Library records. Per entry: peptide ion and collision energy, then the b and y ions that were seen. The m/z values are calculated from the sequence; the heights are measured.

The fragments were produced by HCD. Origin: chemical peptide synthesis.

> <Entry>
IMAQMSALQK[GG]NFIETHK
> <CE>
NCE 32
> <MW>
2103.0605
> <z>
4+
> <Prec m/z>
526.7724
|M/Z|RelativeIntensity|assignment|
|---:|---:|---:|
|147.11|440|y1|
|245.13|480|b2|
|284.17|300|y2|
|314.18|70|y5^2|
|316.17|100|b3|
|385.22|410|y3|
|444.23|390|b4|
|514.26|1000|y4|
|565.80|230|y8^2|
|575.27|100|b5|
|627.35|620|y5|
|629.83|320|y9^2|
|686.37|530|y10^2|
|721.89|310|y11^2|
|733.34|150|b7|
|765.41|640|y12^2|
|774.41|460|y6|
|830.93|530|y13^2|
|888.46|690|y7|
|1130.60|330|y8|
|1258.65|120|y9|

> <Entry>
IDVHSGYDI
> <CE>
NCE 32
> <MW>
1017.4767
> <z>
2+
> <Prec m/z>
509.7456
|M/Z|RelativeIntensity|assignment|
|---:|---:|---:|
|132.10|1000|y1|
|229.12|290|b2|
|233.13|150|b4^2|
|247.13|460|y2|
|444.20|80|b8^2|
|465.25|350|b4|
|552.28|250|b5|
|554.25|40|y5|
|609.30|180|b6|
|691.30|120|y6|
|772.36|270|b7|
|790.37|150|y7|
|887.39|980|b8|
|905.40|330|y8|

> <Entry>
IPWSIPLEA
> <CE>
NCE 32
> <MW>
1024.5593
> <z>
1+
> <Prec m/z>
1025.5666
|M/Z|RelativeIntensity|assignment|
|---:|---:|---:|
|211.14|607|b2|
|219.10|71|y2|
|332.18|71|y3|
|397.22|268|b3|
|429.23|643|y4|
|484.26|1000|b4|
|542.32|89|y5|
|597.34|196|b5|
|694.39|18|b6|
|912.48|36|y8|

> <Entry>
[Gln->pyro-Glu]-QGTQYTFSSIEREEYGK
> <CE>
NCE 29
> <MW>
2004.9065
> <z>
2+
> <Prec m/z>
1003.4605
|M/Z|RelativeIntensity|assignment|
|---:|---:|---:|
|147.11|160|y1|
|169.06|10|b2|
|204.13|480|y2|
|270.11|80|b3|
|367.20|580|y3|
|398.17|1000|b4|
|496.24|130|y4|
|561.23|500|b5|
|599.29|50|y10^2|
|625.28|80|y5|
|662.28|410|b6|
|672.83|110|y11^2|
|723.35|230|y12^2|
|781.38|250|y6|
|804.88|280|y13^2|
|809.35|50|b7|
|868.91|80|y14^2|
|896.38|60|b8|
|910.43|260|y7|
|919.43|70|y15^2|
|1023.51|190|y8|
|1110.54|380|y9|
|1197.57|710|y10|
|1344.64|610|y11|
|1381.64|60|b12|
|1445.69|590|y12|
|1510.68|100|b13|
|1608.75|160|y13|
|1639.72|320|b14|
|1802.79|130|b15|
|1859.81|60|b16|

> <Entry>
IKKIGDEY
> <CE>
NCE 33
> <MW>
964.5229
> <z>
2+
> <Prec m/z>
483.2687
|M/Z|RelativeIntensity|assignment|
|---:|---:|---:|
|182.08|790|y1|
|242.19|130|b2|
|311.12|50|y2|
|328.21|30|b6^2|
|370.28|110|b3|
|392.73|90|b7^2|
|426.73|190|y7^2|
|483.37|50|b4|
|596.26|100|y5|
|655.41|80|b6|
|724.35|1000|y6|
|784.46|120|b7|
|852.45|880|y7|

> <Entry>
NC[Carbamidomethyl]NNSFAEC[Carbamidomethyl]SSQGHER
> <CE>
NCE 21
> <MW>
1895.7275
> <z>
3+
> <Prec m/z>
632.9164
|M/Z|RelativeIntensity|assignment|
|---:|---:|---:|
|175.12|10|y1|
|275.08|380|b2|
|304.16|10|y2|
|357.17|10|y6^2|
|389.12|30|b3|
|480.70|90|y8^2|
|498.24|40|y4|
|503.17|60|b4|
|545.22|90|y9^2|
|580.74|200|y10^2|
|590.20|20|b5|
|654.28|170|y11^2|
|697.79|240|y12^2|
|713.33|30|y6|
|737.27|20|b6|
|754.81|250|y13^2|
|797.29|10|b14^2|
|800.36|50|y7|
|808.30|10|b7|
|811.83|1000|y14^2|
|891.85|60|y15^2|
|937.35|20|b8|
|960.40|40|y8|